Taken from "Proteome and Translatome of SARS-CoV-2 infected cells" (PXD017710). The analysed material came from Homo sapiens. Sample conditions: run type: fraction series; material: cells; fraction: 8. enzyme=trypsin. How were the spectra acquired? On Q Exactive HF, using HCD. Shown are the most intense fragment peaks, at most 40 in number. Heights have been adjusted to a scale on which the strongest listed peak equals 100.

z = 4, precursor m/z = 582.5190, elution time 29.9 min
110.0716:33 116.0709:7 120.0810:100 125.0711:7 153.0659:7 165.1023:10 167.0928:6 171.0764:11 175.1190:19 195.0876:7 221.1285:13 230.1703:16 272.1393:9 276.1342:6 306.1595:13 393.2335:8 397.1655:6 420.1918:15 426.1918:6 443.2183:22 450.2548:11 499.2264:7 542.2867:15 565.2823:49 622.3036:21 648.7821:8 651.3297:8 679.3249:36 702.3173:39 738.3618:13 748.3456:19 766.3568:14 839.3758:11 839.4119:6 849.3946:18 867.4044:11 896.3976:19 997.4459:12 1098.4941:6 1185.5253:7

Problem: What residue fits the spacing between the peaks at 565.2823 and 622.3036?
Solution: The gap amounts to 57.0213; the matching residue is glycine (G) at residue mass 57.0215.

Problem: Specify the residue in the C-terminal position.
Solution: Arginine, symbol R.

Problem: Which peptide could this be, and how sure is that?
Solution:
  (+229.16)-YGDGGSTFQSTTGHC(+57.02)VHMR: 99%

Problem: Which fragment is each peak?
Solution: 175.1190 [y1] | 306.1595 [y2] | 443.2183 [y3] | 542.2867 [y4] | 702.3173 [y5] | 839.3758 [y6] | 420.1918 [y6^2] | 896.3976 [y7] | 997.4459 [y8] | 499.2264 [y8^2] | 1098.4941 [y9] | 1185.5253 [y10] | 393.2335 [b1] | 450.2548 [b2] | 565.2823 [b3] | 622.3036 [b4] | 679.3249 [b5] | 766.3568 [b6] | 867.4044 [b7] | 426.1918 [y3-NH3] | 648.7821 [y11-NH3^2] | 748.3456 [b6-H2O] | 849.3946 [b7-H2O] | 651.3297 [a5] | 738.3618 [a6] | 839.4119 [a7] | 167.0928 [internal-GH-CO] | 195.0876 [internal-GH] | 276.1342 [internal-FQ] | 397.1655 [internal-HC(+57.02)V] | 110.0716 [imm H] | 120.0810 [imm F] | 230.1703 [tag ion]

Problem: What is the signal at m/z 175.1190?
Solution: For m/z 175.1190, the assignment is y1: the last residue (R), charge 1+.

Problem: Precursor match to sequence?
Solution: Computed m/z 582.5178, giving +2.0 ppm error.

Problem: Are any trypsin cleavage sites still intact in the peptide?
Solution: Count: 0.

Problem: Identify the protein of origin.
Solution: Heterogeneous nuclear ribonucleoprotein H (HNRNPH1, P31943), residues 276 to 294.